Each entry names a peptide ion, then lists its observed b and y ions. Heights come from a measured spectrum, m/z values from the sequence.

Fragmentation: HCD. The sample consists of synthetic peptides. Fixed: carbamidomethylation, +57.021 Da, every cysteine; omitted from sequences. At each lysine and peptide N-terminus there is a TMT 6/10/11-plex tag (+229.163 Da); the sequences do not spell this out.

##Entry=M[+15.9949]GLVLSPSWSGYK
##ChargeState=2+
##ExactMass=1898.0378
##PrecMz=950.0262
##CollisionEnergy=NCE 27
ProductMz | I(rel) | Annotation
:--- | :--- | :---
376.2757 | 80 | y1+
377.2056 | 35 | b1+
434.2271 | 10 | b2+
539.3391 | 12 | y2+
547.3112 | 52 | b3+
596.3605 | 39 | y3+
646.3796 | 66 | b4+
683.3926 | 36 | y4+
759.4636 | 61 | b5+
846.4957 | 59 | b6+
869.4719 | 16 | y5+
956.5039 | 7 | y6+
1053.5566 | 100 | y7+
1140.5887 | 54 | y8+
1253.6727 | 34 | y9+
1352.7412 | 16 | y10+
1522.8467 | 7 | y12+
$$$$

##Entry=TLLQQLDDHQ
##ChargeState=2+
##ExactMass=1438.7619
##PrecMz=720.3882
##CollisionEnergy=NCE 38
ProductMz | I(rel) | Annotation
:--- | :--- | :---
147.0764 | 26 | y1+
284.1353 | 75 | y2+
314.1403 | 2 | y5++
331.2179 | 47 | b1+
399.1623 | 28 | y3+
444.3019 | 89 | b2+
514.1892 | 16 | y4+
557.3860 | 100 | b3+
627.2733 | 9 | y5+
647.3536 | 21 | b9++
685.4446 | 79 | b4+
755.3318 | 3 | y6+
813.5032 | 56 | b5+
883.3904 | 2 | y7+
926.5872 | 14 | b6+
996.4745 | 3 | y8+
1041.6141 | 29 | b7+
1109.5586 | 2 | y9+
1156.6411 | 54 | b8+
$$$$

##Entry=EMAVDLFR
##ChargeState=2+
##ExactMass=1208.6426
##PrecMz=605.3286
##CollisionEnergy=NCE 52
ProductMz | I(rel) | Annotation
:--- | :--- | :---
175.1190 | 100 | y1+
322.1874 | 10 | y2+
359.2128 | 68 | b1+
435.2714 | 27 | y3+
490.2533 | 35 | b2+
561.2904 | 29 | b3+
660.3588 | 5 | b4+
775.3857 | 10 | b5+
$$$$

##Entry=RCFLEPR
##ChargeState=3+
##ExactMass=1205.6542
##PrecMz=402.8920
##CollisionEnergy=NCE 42
ProductMz | I(rel) | Annotation
:--- | :--- | :---
136.5895 | 1 | y2++
175.1190 | 51 | y1+
193.6393 | 10 | b1++
272.1717 | 100 | y2+
273.6546 | 16 | b2++
347.1888 | 18 | b3++
386.2713 | 7 | b1+
401.2143 | 5 | y3+
403.7309 | 8 | b4++
468.2522 | 6 | b5++
514.2984 | 8 | y4+
661.3668 | 3 | y5+
693.3704 | 2 | b3+
821.3975 | 2 | y6+
$$$$

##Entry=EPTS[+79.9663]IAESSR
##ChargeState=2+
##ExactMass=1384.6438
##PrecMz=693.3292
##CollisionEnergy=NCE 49
ProductMz | I(rel) | Annotation
:--- | :--- | :---
175.1190 | 75 | y1+
262.1510 | 14 | y2+
349.1830 | 49 | y3+
359.2128 | 100 | b1+
456.2656 | 9 | b2+
478.2256 | 7 | y4+
514.2264 | 3 | y9++
549.2627 | 14 | y5+
557.3132 | 5 | b3+
662.3468 | 7 | y6+
$$$$

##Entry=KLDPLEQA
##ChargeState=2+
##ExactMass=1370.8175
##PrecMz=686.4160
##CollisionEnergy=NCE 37
ProductMz | I(rel) | Annotation
:--- | :--- | :---
218.1135 | 20 | y2+
456.7996 | 90 | b4++
513.3416 | 90 | b5++
557.2930 | 10 | y5+
577.8629 | 100 | b6++
587.4281 | 50 | b1+
641.8922 | 30 | b7++
700.5121 | 10 | b2+
815.5391 | 90 | b3+
1025.6759 | 10 | b5+
1154.7185 | 10 | b6+
$$$$

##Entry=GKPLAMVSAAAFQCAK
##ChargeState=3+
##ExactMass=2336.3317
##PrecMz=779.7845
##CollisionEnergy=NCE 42
ProductMz | I(rel) | Annotation
:--- | :--- | :---
287.1917 | 7 | b1+
322.7284 | 14 | b2++
371.2548 | 4 | b3++
376.2757 | 62 | y1+
427.7968 | 39 | b4++
447.3128 | 43 | y2+
463.3154 | 100 | b5++
528.8356 | 74 | b6++
578.3698 | 37 | b7++
607.3435 | 44 | y3+
621.8859 | 46 | b8++
644.4496 | 24 | b2+
657.4044 | 17 | b9++
692.9230 | 10 | b10++
735.4021 | 17 | y4+
741.5023 | 3 | b3+
854.5864 | 6 | b4+
882.4705 | 10 | y5+
925.6235 | 14 | b5+
953.5076 | 6 | y6+
1024.5447 | 3 | y7+
1056.6639 | 6 | b6+
1155.7324 | 2 | b7+
$$$$

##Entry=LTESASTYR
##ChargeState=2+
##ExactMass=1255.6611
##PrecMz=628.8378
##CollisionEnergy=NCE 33
ProductMz | I(rel) | Annotation
:--- | :--- | :---
175.1190 | 100 | y1+
338.1823 | 12 | y2+
343.2543 | 72 | b1+
439.2299 | 6 | y3+
444.3019 | 22 | b2+
526.2620 | 6 | y4+
573.3445 | 39 | b3+
597.2991 | 22 | y5+
660.3766 | 23 | b4+
684.3311 | 45 | y6+
731.4137 | 34 | b5+
813.3737 | 16 | y7+
818.4457 | 33 | b6+
914.4214 | 75 | y8+
919.4934 | 41 | b7+
1082.5568 | 20 | b8+
$$$$

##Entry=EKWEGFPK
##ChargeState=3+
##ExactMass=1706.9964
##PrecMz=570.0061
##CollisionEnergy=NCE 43
ProductMz | I(rel) | Annotation
:--- | :--- | :---
237.1679 | 3 | y2++
358.7390 | 10 | b2++
359.2128 | 43 | b1+
376.2757 | 33 | y1+
451.7787 | 6 | b3++
473.3285 | 100 | y2+
516.2999 | 18 | b4++
544.8107 | 16 | b5++
618.3448 | 4 | b6++
620.3969 | 5 | y3+
675.4027 | 2 | y7++
677.4184 | 16 | y4+
716.4707 | 12 | b2+
806.4610 | 8 | y5+
902.5500 | 5 | b3+
992.5403 | 4 | y6+
1031.5927 | 7 | b4+
1088.6140 | 8 | b5+
1235.6825 | 1 | b6+
$$$$

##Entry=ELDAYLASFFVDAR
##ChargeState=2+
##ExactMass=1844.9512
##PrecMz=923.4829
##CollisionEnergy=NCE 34
ProductMz | I(rel) | Annotation
:--- | :--- | :---
175.1190 | 10 | y1+
246.1561 | 100 | y2+
359.2128 | 22 | b1+
361.1830 | 3 | y3+
460.2514 | 1 | y4+
472.2969 | 9 | b2+
587.3238 | 35 | b3+
607.3198 | 2 | y5+
658.3609 | 9 | b4+
754.3882 | 1 | y6+
821.4243 | 11 | b5+
841.4203 | 3 | y7+
912.4574 | 5 | y8+
934.5083 | 8 | b6+
1005.5454 | 5 | b7+
1025.5415 | 3 | y9+
1092.5775 | 3 | b8+
1188.6047 | 2 | y10+
1239.6459 | 1 | b9+
1259.6418 | 8 | y11+
1374.6688 | 2 | y12+
1487.7529 | 2 | y13+
1600.8097 | 2 | b12+
$$$$

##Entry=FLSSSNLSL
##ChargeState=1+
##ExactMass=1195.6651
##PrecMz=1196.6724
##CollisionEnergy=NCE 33
ProductMz | I(rel) | Annotation
:--- | :--- | :---
219.1339 | 1 | y2+
377.2386 | 100 | b1+
490.3227 | 71 | b2+
577.3547 | 48 | b3+
664.3867 | 29 | b4+
751.4188 | 24 | b5+
820.4411 | 5 | y8+
865.4617 | 47 | b6+
978.5458 | 16 | b7+
1065.5778 | 8 | b8+
$$$$

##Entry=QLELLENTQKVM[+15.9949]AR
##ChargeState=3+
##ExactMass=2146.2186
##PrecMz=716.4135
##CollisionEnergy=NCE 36
ProductMz | I(rel) | Annotation
:--- | :--- | :---
175.1190 | 56 | y1+
246.1561 | 22 | y2+
358.2288 | 78 | b1+
471.3128 | 33 | b2+
596.8371 | 11 | y8++
600.3555 | 89 | b3+
713.4395 | 89 | b4+
826.5236 | 56 | b5+
828.4902 | 44 | b10++
878.0245 | 22 | b11++
895.5058 | 11 | y13++
955.5662 | 100 | b6+
987.0607 | 11 | b13++
1069.6091 | 11 | b7+
1298.7153 | 11 | b9+
$$$$